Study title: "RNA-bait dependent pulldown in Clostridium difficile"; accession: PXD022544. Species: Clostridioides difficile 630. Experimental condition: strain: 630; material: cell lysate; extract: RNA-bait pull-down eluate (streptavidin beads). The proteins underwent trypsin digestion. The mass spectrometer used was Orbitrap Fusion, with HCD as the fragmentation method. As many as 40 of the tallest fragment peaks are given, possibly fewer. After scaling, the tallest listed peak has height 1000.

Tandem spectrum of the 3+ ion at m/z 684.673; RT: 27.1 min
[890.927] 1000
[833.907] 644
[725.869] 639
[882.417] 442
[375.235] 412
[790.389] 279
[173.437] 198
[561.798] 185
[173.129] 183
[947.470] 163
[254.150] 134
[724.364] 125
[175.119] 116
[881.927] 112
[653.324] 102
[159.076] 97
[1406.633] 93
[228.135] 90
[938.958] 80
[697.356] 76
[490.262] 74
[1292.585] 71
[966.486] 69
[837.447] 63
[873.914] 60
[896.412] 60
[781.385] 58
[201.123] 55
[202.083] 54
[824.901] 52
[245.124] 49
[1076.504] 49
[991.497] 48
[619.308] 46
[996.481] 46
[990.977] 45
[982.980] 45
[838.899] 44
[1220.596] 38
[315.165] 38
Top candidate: ASINSEGGVDRELAYDISR, very strong
PTMs: none
Chemical formula: C85H138N26O33
Calculated mass: 2050.9920 Da
Cleavages seen: 16 of 18
Species: Clostridioides difficile
What each peak is:
m/z 159.076: b2
m/z 173.129: internal SI-CO
m/z 175.119: y1
m/z 201.123: internal SI
m/z 202.083: internal NS
m/z 228.135: internal IN
m/z 245.124: y2-NH3
m/z 254.150: b3-H2O
m/z 315.165: internal SIN
m/z 375.235: y3
m/z 490.262: y4
m/z 561.798: y9^2
m/z 619.308: y10^2
m/z 653.324: y5
m/z 697.356: y12^2
m/z 724.364: y6
m/z 725.869: y13^2
m/z 781.385: y14-H2O^2
m/z 790.389: y14^2
m/z 824.901: y15-H2O^2
m/z 833.907: y15^2
m/z 837.447: y7
m/z 881.927: y16-H2O^2
m/z 882.417: y16-NH3^2
m/z 890.927: y16^2
m/z 938.958: y17-NH3^2
m/z 947.470: y17^2
m/z 966.486: y8
m/z 990.977: y18^2
m/z 1220.596: y10-NH3